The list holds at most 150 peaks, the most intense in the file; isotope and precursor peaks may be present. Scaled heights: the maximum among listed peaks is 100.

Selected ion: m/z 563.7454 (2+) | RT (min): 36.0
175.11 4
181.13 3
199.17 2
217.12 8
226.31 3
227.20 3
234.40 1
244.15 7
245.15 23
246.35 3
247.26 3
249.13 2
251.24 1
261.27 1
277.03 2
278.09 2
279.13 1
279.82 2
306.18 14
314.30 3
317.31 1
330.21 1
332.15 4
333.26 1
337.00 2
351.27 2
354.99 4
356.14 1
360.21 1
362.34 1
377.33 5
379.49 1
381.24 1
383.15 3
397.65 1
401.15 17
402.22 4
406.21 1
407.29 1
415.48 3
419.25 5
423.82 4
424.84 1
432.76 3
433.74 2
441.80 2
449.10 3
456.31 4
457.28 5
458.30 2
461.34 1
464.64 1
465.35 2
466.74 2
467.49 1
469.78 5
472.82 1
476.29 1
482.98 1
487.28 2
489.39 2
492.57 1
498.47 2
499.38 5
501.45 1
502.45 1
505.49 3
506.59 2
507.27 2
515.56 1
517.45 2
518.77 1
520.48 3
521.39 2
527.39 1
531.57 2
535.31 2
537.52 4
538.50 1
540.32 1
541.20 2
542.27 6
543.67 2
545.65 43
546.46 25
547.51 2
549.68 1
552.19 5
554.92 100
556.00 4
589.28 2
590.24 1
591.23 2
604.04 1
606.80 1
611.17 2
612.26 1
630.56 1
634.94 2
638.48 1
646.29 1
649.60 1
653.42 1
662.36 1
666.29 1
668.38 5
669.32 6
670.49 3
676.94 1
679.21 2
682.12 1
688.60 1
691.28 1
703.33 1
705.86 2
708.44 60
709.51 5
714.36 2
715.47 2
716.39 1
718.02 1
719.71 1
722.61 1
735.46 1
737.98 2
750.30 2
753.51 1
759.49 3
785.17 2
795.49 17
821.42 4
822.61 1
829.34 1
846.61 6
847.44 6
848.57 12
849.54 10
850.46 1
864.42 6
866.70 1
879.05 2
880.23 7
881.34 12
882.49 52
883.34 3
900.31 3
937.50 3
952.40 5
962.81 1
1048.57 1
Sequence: DESSPYAAMR - 99%
Mods: none
Formula: C46H71N13O18S
Monoisotopic mass: 1125.4761 Da
Matched intensity: 48%
Backbone bonds with an ion: 6 of 9
Neutral mass: 1125.476 Da
Residues the ladder does not order: D1-E2, P5-A7
Peak identities: 175.11: y1; 217.12: a2; 245.15: b2; 306.18: y2; 332.15: b3; 377.33: y3; 401.15: b4-H2O; 419.25: b4; 554.92: parent-H2O²⁺; 708.44: y6; 709.51: y6 M+1; 750.30: b7; 795.49: y7; 821.42: b8; 822.61: b8 M+1; 864.42: y8-H2O; 882.49: y8; 883.34: y8 M+1; 952.40: b9

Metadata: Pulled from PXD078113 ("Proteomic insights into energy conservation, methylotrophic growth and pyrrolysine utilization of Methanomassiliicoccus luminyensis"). Sampled organism(s): Methanomassiliicoccus luminyensis B10. Sample conditions: strain: B10 (DSM 25720); material: cell pellet; medium: Mpt1 medium with 16.7 mM trimethylamine; setting: anoxic batch culture, H2/CO2 80:20, 37 °C, dark; time: early exponential growth phase; extract: whole-cell protein, SDS-PAGE in-gel digest. Proteins were digested with trypsin. Instrument: LTQ Orbitrap, CID. Fragment tolerance: 0.5 m/z.